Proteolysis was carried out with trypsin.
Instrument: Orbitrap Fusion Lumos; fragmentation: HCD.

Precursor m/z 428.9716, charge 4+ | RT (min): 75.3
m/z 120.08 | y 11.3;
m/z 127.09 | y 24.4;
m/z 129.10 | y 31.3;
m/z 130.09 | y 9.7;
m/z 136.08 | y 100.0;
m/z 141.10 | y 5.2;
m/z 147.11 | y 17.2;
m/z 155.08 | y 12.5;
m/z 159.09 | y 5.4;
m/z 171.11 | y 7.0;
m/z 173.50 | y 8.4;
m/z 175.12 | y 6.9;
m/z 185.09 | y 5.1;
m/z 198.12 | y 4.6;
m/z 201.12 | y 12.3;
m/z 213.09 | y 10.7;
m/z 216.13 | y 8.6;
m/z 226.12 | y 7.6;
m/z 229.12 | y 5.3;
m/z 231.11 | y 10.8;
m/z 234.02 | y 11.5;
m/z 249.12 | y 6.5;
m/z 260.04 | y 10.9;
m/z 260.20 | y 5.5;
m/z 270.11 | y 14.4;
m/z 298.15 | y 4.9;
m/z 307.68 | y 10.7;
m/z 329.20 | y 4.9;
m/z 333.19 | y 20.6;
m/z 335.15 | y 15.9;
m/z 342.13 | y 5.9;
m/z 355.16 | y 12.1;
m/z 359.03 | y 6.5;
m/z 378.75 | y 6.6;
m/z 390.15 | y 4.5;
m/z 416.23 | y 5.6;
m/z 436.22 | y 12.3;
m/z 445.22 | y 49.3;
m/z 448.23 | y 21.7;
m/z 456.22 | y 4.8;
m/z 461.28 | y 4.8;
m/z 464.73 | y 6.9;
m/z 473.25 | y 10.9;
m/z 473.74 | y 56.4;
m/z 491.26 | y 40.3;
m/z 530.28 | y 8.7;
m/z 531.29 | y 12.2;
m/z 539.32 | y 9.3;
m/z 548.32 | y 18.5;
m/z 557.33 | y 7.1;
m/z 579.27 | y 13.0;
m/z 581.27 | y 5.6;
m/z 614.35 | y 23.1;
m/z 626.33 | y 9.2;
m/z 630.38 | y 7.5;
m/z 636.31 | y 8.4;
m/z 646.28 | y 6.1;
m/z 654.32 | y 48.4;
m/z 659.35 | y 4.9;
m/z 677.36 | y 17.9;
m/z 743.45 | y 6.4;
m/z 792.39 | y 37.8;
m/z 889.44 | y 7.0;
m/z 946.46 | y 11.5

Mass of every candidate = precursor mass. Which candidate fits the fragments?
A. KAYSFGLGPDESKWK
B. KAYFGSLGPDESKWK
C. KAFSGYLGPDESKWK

C; KAFSGYLGPDESKWK. b and y ions matched to peaks: 12 for A, 12 for B and 14 for C.

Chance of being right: 99%
Peak labels: 136.08 -> imm(Y); 473.74 -> y8++; 445.22 -> y7++; 654.32 -> b6; 491.26 -> b5; 792.39 -> y6; 129.10 -> y1-H2O; 127.09 -> internal-GP-CO; 333.19 -> y2; 548.32 -> y4; 677.36 -> y5; 147.11 -> y1; 270.11 -> internal-GPD; 155.08 -> internal-GP; 436.22 -> y7-H2O++; 531.29 -> y4-NH3; 946.46 -> y8; 120.08 -> imm(F); 473.25 -> b5-H2O; 213.09 -> internal-PD; 130.09 -> y1-NH3; 626.33 -> a6; 530.28 -> y9++; 216.13 -> internal-SK; 636.31 -> b6-H2O; 171.11 -> internal-LG; 889.44 -> y7; 464.73 -> y8-H2O++; 342.13 -> internal-PDE; 416.23 -> b4-H2O; 159.09 -> imm(W); 185.09 -> internal-PD-CO; 659.35 -> y5-H2O; 329.20 -> b3-H2O; 461.28 -> y3; 456.22 -> y12+++; 198.12 -> internal-SK-H2O